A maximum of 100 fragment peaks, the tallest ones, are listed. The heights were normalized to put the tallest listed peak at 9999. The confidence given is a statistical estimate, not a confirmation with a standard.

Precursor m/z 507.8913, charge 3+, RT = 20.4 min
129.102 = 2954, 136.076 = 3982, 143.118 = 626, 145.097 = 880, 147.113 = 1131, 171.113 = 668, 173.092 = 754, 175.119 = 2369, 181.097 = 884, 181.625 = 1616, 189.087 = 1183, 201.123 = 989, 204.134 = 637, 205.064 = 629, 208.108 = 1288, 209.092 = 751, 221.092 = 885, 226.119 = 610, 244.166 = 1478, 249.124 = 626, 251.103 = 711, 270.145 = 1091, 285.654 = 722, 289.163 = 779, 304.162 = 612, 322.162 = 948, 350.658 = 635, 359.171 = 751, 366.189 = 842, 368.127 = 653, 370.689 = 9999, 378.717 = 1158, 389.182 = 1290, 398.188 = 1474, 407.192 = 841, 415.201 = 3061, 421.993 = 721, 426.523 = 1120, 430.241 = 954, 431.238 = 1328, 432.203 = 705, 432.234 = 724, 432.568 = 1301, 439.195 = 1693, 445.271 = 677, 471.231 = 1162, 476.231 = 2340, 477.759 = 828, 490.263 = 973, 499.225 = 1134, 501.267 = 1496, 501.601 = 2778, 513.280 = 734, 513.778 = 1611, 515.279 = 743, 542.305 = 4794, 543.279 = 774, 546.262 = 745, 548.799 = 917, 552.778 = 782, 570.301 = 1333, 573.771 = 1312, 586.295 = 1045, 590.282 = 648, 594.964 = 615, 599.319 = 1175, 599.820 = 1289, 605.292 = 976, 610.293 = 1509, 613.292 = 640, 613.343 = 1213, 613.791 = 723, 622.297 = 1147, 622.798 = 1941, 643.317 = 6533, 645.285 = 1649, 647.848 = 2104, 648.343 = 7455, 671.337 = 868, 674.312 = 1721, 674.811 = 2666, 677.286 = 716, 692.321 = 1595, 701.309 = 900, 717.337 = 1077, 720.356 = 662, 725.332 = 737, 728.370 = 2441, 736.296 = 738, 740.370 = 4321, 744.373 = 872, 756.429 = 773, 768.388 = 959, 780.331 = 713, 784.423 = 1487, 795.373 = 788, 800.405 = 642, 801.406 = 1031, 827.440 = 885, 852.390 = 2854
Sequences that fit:
1) ERTEEPMEM[Oxidation]EPK 45%
2) ERTEEPM[Oxidation]EMEPK 45%
These differ only in where the modification sits.
Measured neutral mass: 1520.652 Da
Peak assignments for the first candidate: 129.102 -> y1-H2O, 147.113 -> y1, 244.166 -> y2, 407.192 -> y7-CH4SO++, 439.195 -> y7++, 645.285 -> b5, 780.331 -> y6
Probable co-eluting peptide: RDQAVM[Oxidation]ISGESGAGK/3 at m/z 507.92, with 204.134 -> y2, 471.231 -> b4, 570.301 -> b5, 605.292 -> y7, 692.321 -> y8, 717.337 -> b6

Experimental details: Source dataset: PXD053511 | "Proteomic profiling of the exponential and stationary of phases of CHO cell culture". The sample was sourced from Cricetulus griseus. Experimental condition: strain: CHO-K1GS (non-antibody producing); material: cell pellet; medium: CD FortiCHO with 4 mM L-glutamine; treatment: cycloheximide before harvest; dose: 100 µg/ml for 5 min; time: 96 h (exponential phase). Cleaved with trypsin. These are HCD spectra acquired on Orbitrap Eclipse.